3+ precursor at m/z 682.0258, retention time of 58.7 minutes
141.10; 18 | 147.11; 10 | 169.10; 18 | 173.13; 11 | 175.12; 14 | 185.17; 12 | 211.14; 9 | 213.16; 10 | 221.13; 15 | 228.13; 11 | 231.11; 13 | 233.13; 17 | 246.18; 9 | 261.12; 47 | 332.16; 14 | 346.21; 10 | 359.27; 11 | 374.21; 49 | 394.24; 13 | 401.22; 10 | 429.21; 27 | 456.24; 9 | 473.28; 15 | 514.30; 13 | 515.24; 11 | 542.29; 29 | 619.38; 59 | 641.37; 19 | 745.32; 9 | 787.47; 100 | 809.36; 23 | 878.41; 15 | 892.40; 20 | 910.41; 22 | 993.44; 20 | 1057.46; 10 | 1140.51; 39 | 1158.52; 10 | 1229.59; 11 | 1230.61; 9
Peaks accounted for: {"787.47": "y7", "619.38": "y5", "374.21": "int PYI", "261.12": "int PY", "1140.51": "b10-H2O", "542.29": "int PAPYI", "429.21": "int PAPY", "809.36": "b7", "910.41": "b8", "892.40": "b8-H2O", "641.37": "int PAPYIV", "169.10": "int PA", "141.10": "int PA-CO", "233.13": "int PY-CO", "473.28": "int PYIV", "332.16": "int APY", "394.24": "y7^2", "185.17": "int IV-CO", "359.27": "y3", "213.16": "int IV", "1158.52": "b10", "147.11": "y1", "246.18": "y2"}
Interpretation: FN(+0.98)GRFGETFTVPAPYIVK, fairly high, 90%
Mods: deamidation on N2
Elemental formula: C98H142N22O26
Theoretical neutral mass: 2043.0466 Da
Mass error: +4.4 ppm
Bonds covered: 8 of 17
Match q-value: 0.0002
Precursor neutral mass: 2043.056 Da
Order not fixed by the main ion series: F1-E7, F9-T10, P12-A13, P14-Y15

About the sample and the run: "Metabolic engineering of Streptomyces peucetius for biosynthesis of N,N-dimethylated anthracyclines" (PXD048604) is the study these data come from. The material is from Streptomyces peucetius subsp. caesius. Enzyme: trypsin. Acquisition details: instrument Q Exactive HF, fragmentation HCD.